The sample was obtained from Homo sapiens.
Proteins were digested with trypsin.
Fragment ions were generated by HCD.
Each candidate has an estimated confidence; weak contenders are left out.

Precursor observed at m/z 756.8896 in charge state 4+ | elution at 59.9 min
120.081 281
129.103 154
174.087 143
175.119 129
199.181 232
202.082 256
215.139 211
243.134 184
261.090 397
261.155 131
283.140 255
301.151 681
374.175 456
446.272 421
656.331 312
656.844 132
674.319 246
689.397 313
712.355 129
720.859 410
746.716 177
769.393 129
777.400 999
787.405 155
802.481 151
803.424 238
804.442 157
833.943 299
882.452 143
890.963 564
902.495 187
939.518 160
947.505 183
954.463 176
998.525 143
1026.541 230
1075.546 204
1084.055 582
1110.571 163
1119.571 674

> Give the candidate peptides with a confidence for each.
NSVMELIAN[Deamidated]GTLNILEEENHIKDALSR [0.99]

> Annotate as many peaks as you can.
a2 = 174.087 | y1 = 175.119 | b2 = 202.082 | internal-TL = 215.139 | internal-EL = 243.134 | internal-ME = 261.090 | b3-H2O = 283.140 | b3 = 301.151 | internal-MEL = 374.175 | y4 = 446.272 | y11^2 = 656.331 | b6 = 674.319 | y6 = 689.397 | y12^2 = 720.859 | y20^3 = 746.716 | b7-H2O = 769.393 | y13^2 = 777.400 | b7 = 787.405 | y7 = 802.481 | y14^2 = 833.943 | y15-NH3^2 = 882.452 | y15^2 = 890.963 | y16^2 = 947.505 | y18^2 = 1026.541 | y19-NH3^2 = 1075.546 | y19^2 = 1084.055 | y20-H2O^2 = 1110.571 | y20^2 = 1119.571

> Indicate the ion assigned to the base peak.
It is y13^2 at m/z 777.400: the last 13 residues (LEEENHIKDALSR), charge 2+.

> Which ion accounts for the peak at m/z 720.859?
It is y12^2 at m/z 720.859: the last 12 residues (EEENHIKDALSR), charge 2+.